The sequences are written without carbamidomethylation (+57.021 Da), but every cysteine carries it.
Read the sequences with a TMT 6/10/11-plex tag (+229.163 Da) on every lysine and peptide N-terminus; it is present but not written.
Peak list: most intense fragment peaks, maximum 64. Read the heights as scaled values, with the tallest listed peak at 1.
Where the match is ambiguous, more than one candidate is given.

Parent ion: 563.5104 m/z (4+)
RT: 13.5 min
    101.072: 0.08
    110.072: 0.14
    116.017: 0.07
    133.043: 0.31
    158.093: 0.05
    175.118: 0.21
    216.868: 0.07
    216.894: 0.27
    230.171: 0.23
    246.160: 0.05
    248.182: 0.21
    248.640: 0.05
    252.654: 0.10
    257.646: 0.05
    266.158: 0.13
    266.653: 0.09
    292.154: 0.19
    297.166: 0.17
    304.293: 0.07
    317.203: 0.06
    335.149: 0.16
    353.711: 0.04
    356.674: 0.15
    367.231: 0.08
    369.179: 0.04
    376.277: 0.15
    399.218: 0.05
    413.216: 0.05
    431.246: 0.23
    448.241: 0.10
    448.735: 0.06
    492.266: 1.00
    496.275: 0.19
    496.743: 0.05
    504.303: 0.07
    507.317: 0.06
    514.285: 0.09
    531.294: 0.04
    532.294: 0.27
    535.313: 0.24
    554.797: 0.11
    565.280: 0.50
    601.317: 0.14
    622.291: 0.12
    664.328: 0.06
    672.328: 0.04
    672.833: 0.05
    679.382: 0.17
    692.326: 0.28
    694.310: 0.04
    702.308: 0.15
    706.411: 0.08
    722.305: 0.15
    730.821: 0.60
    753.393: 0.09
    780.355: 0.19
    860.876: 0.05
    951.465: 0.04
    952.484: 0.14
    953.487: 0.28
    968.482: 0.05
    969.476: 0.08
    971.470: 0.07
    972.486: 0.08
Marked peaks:
175.12 y1
335.15 y2
496.74 y7^2
622.29 y9^2
702.31 y10^2
730.82 y11^2
780.36 y12^2
317.20 b1
431.25 b2
532.29 b3
692.33 b4
158.09 y1-NH3
722.31 y11-NH3^2
514.29 b3-H2O
504.30 a3
664.33 a4
110.07 imm(H)
133.04 imm(C(cam))
230.17 cleaved tag
Peptide call: SNTCVGCNHLVCRECR
ID confidence: secure
Chemical formula: C84[13C]4H148N31[15N]O29S4 | Calculated monoisotopic mass: 2250.0077 Da | Intensity explained: 37% | Protein match: Synaptotagmin-like protein 4 (Sytl4, Q8VHQ7) | Location: 77-92

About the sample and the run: This sample is of Rattus norvegicus origin. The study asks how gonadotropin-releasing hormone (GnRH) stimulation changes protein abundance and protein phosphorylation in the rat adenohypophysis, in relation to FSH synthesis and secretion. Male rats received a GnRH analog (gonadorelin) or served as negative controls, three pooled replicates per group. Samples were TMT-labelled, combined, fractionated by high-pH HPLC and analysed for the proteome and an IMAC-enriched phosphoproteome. Recorded for this sample: material: adenohypophysis; multiplexed conditions: negative control and GnRH (gonadorelin) treated. Digestion was done with trypsin. Fragmentation: HCD; instrument: Q Exactive HF.